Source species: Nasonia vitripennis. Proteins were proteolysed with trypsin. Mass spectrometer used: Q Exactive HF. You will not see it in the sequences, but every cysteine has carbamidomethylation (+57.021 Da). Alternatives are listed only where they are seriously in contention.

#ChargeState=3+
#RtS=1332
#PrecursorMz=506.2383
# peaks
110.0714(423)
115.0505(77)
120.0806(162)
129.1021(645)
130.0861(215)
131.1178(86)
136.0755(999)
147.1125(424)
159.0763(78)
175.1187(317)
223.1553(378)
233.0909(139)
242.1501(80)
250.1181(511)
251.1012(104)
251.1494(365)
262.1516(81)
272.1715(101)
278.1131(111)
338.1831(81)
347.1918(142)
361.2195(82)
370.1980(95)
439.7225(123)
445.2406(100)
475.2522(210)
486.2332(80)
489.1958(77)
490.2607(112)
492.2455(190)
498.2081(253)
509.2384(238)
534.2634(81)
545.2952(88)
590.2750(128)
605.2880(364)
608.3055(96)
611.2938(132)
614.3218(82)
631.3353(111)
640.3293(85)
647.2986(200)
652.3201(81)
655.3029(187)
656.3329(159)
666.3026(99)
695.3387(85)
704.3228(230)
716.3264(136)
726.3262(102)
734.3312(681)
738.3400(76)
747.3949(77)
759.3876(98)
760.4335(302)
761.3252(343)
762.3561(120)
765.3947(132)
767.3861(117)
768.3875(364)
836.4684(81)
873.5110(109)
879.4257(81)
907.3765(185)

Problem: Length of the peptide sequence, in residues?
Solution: It contains 15 residues.

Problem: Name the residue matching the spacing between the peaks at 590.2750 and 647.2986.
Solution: The gap equals 57.0236 and corresponds to glycine (G), which has a residue mass of 57.0215.

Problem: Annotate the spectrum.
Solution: 147.1125 y1 +K | 347.1918 y3 +AE | 475.2522 y5 +GA | 590.2750 y6 +D | 647.2986 y7 +G | 704.3228 y8 +G | 492.2455 b4 | 655.3029 b5 +Y | 129.1021 y1-H2O | 130.0861 y1-NH3 | 738.3400 b6-H2O | 120.0806 imm F | 136.0755 imm Y

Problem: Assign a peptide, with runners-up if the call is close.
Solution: KTDFYTGGGDGAAEK
Conf.: very likely, 90%

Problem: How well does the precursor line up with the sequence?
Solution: Error in ppm: +5.9 (calculated m/z 506.2353).

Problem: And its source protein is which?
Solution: Nuclear migration protein nudC (100114153, A0A7M7IMM4), residues 37 to 51.